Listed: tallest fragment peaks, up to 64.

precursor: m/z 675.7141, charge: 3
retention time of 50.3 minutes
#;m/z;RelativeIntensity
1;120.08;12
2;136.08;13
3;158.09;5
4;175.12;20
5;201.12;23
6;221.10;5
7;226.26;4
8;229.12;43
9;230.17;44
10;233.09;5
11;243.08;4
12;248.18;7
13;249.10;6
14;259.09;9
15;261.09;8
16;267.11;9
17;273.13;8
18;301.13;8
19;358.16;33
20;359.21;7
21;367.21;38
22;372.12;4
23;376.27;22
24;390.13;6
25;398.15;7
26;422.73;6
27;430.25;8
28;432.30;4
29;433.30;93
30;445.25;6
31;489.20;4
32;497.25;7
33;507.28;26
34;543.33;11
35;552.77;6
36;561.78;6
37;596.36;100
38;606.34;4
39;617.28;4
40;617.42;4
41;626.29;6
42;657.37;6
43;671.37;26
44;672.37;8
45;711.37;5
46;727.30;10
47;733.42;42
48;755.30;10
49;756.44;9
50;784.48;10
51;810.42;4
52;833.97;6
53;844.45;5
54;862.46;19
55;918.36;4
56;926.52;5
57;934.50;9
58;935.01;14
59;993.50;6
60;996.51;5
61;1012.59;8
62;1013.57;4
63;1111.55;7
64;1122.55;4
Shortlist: {"[TMT6plex]-EALQLLDSVRPEAQAR": "probable"}
Modified residues: a TMT 6/10/11-plex tag on the N-terminus; Precursor error: -0.6 ppm; Cleavages seen: 8 of 15; Protein match: Separin (ESPL1, Q14674); Position in protein: 655-670; Protein's organism: Homo sapiens
What each peak is: y1-NH3 158.09, y1 175.12, intact tag 230.17, b1 359.21, b2 430.25, y4 445.25, y9++ 507.28, b3 543.33, b5 784.48, y7-NH3 810.42, y15++ 833.97, y8 926.52, y9-NH3 996.51, b7 1012.59, y10-NH3 1111.55

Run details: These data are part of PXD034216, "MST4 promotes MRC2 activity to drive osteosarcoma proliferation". Sample species: Homo sapiens. Proteins were digested with trypsin. Instrument = Orbitrap Fusion; fragmentation = HCD.